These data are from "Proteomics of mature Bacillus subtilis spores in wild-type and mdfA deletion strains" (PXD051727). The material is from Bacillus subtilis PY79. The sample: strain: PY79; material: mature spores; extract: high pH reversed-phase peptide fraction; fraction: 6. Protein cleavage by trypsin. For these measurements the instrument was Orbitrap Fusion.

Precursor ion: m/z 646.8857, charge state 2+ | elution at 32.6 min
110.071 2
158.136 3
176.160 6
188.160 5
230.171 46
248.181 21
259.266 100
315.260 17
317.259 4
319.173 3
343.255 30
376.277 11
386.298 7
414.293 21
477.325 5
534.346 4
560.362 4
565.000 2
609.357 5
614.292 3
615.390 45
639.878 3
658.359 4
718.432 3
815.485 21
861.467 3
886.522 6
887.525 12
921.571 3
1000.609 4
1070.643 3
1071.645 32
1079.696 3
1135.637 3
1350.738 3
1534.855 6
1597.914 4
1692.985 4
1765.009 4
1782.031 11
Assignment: [+229.1629]-LAPASM[+15.9949]TK[+229.1629] (almost certain)
Modifications: a TMT 6/10/11-plex tag on the N-terminus, oxidation on M6 and a TMT 6/10/11-plex tag on K8; Precursor mass error: -0.5 ppm; Explained intensity: 36%; Precursor neutral mass: 1291.757 Da; Order not fixed by the main ion series: P3-M6
Peak assignments:
- y1+, 376.277
- y2+, 477.325
- b1+, 343.255
- b2+, 414.293
- y3-CH4SO+, 560.362
- y5-CH4SO+, 718.432
- y6-CH4SO+, 815.485
- y6-H2O+, 861.467
- y7-CH4SO+, 886.522
- a1+, 315.260
- a2+, 386.298
- intact tag, 230.171